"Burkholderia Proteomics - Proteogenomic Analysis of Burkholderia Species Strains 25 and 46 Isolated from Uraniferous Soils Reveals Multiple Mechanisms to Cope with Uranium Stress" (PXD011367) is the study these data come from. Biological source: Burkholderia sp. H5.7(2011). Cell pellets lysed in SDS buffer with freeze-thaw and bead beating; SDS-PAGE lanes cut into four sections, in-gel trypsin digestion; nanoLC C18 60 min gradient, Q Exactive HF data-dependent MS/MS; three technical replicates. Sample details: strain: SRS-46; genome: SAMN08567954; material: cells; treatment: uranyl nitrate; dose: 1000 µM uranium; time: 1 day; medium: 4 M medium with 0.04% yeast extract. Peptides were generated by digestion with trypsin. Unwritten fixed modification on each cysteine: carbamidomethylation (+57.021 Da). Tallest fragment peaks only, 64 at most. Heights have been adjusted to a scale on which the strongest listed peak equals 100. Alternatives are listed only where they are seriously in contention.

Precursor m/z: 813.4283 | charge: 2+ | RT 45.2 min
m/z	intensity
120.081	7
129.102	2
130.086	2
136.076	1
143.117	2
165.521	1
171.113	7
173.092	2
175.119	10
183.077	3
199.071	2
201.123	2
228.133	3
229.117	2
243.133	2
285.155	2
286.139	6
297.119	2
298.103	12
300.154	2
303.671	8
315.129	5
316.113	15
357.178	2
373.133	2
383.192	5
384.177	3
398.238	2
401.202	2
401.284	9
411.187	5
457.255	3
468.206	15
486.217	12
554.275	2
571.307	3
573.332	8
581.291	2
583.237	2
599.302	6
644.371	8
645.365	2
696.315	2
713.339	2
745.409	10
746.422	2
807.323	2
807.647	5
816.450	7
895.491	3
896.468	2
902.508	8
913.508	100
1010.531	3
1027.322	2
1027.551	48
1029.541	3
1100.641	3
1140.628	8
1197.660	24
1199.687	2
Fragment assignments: 175.12 y(1) +R | 401.28 y(3) +LI | 573.33 y(5) +GD | 644.37 y(6) +A | 745.41 y(7) +T | 816.45 y(8) +A | 913.51 y(9) +P | 457.26 y(9)++ | 1027.55 y(10) +N | 1140.63 y(11) +L | 1197.66 y(12) +G | 316.11 b(3) +EAD | 486.22 b(5) +LG | 599.30 b(6) +L | 713.34 b(7) +N | 895.49 y(9)-H2O | 896.47 y(9)-NH3 | 1010.53 y(10)-NH3 | 183.08 b(2)-H2O | 298.10 b(3)-H2O | 411.19 b(4)-H2O | 468.21 b(5)-H2O | 581.29 b(6)-H2O | 696.32 b(7)-NH3 | 173.09 a(2) | 571.31 a(6) | 143.12 int(LG-CO) | 171.11 int(LG) | 201.12 int(DL-CO) | 228.13 int(LN) | 229.12 int(DL) | 285.16 int(GLN) | 286.14 int(DLG) | 300.15 int(ADL) | 398.24 int(LGLN)
Proposed peptide: EADLGLNPATAGDLIR (near certain, 99%)
Mods: none
Molecular formula: C69H116N20O25
Theoretical neutral mass: 1624.8420 Da
Error: -0.0 ppm
Matched intensity: 81%
Cleavages seen: 11 of 15
Precursor neutral mass: 1624.842 Da